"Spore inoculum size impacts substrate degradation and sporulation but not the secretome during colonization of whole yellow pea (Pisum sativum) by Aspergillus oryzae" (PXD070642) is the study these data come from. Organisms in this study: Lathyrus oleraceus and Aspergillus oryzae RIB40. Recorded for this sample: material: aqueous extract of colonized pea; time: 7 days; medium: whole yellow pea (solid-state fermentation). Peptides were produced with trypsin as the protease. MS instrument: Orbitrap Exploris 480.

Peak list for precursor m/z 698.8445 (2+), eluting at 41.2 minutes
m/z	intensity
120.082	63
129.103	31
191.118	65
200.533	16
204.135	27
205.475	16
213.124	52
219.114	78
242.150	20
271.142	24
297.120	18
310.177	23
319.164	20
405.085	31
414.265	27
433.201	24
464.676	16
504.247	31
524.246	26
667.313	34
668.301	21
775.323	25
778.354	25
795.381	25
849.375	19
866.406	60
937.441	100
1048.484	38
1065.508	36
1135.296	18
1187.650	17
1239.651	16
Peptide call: AFIQAAQYANDGK - almost certain, 99%
Calculated monoisotopic mass: 1395.6783 Da
Bonds covered: 10 of 12
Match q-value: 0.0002
Protein match: DNA, SC020 (AO090020000715, Q2U3K8)
Residues: 94-106
Taxon: Aspergillus oryzae
Order not fixed by the main ion series: A1-F2, G12-K13
Peaks accounted for: 120.082 Imm-F, 129.103 y1-H2O, 191.118 a2, 204.135 y2, 219.114 b2, 242.150 internal-IQ, 271.142 internal-QAA, 319.164 y3, 433.201 y4, 504.247 y5, 524.246 y10-H2O^2, 667.313 y6, 778.354 y7-NH3, 795.381 y7, 849.375 y8-NH3, 866.406 y8, 937.441 y9, 1048.484 y10-NH3, 1065.508 y10